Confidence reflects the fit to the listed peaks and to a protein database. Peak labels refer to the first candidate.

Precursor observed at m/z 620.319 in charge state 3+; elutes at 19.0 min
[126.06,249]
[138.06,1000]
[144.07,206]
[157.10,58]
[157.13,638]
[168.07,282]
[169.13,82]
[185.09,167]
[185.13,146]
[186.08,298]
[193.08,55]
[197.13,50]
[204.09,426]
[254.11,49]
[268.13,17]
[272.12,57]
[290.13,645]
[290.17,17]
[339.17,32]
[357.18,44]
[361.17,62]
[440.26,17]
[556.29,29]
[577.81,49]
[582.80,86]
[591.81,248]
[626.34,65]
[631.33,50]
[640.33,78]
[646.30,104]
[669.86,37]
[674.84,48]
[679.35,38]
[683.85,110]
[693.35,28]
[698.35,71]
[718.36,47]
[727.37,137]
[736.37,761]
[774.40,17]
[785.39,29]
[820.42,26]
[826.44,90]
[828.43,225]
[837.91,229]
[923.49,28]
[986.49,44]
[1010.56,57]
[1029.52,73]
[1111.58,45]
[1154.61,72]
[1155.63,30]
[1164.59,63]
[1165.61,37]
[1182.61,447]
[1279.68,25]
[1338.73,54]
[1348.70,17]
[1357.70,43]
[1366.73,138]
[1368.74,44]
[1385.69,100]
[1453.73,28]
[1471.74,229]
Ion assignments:
  193.08 y2 +SS
  290.13 y3 +P
  361.17 y4 +A
  646.30 y7 +PTS
  774.40 y8 +K
  837.91 y14(2+)
  185.13 b2 +AI
  272.12 y3-H2O
  157.13 a2
  357.18 internal PTSA
Proposed peptide: AIPVS(hexnac)REEKPTSAPSS, 30%
Observed mass: 1857.935 Da

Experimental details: The analysed material came from Homo sapiens. Sample conditions: material: lens fiber cells; extract: urea-insoluble fraction. Enzyme: trypsin. Instrument = Q Exactive; fragmentation = HCD.